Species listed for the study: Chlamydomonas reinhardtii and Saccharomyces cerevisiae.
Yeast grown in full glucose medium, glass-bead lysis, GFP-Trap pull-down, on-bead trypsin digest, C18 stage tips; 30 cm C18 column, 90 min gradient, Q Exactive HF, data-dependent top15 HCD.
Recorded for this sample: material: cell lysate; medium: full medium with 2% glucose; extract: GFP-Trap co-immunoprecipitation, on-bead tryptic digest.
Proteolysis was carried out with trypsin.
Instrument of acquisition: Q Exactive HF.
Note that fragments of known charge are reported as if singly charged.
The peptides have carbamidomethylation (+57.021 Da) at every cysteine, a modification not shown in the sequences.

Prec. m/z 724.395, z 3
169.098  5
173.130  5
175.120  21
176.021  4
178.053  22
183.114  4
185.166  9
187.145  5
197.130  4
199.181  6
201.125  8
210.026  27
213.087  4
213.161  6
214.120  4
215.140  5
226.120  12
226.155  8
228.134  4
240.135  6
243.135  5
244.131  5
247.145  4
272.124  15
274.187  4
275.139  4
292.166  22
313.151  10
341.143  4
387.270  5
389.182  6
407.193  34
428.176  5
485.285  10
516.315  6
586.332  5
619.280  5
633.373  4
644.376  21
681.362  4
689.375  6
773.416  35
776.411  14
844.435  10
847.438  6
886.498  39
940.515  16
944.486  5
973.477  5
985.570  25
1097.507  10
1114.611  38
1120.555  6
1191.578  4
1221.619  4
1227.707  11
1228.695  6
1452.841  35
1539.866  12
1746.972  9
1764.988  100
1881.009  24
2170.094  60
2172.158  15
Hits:
1) YKDPQSPKIEVLEQELVR	very high
Mods: none
Intensity explained: 62%
Backbone bonds with an ion: 14 of 17
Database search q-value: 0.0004
Source protein: Sphingolipid long chain base-responsive protein PIL1 (PIL1, P53252)
Position in protein: 158-175
Organism: Saccharomyces cerevisiae
Neutral mass: 2170.163 Da
Stretches of unproven order: Y1-K2, P4-Q5, P7-K8
Peak annotations:
y1 175.12
y2 274.19
y3 387.27
y4 516.32
y5 644.38
y6 773.42
y7 886.50
y8 985.57
y9 1114.61
y10 1227.71
y12 1452.84
y13 1539.87
y15 1764.99
y16 2+ 940.52
b2 292.17
b3 407.19
b8 944.49
y15-H2O 1746.97
b2-NH3 275.14
b3-H2O 389.18
VL-CO internal 185.17
DP internal 213.09
VL internal 213.16
IE-CO internal 215.14
PQ internal 226.12
PK internal 226.16
IE internal 243.14
KD internal 244.13
PQS internal 313.15
DPQ internal 341.14
DPQS internal 428.18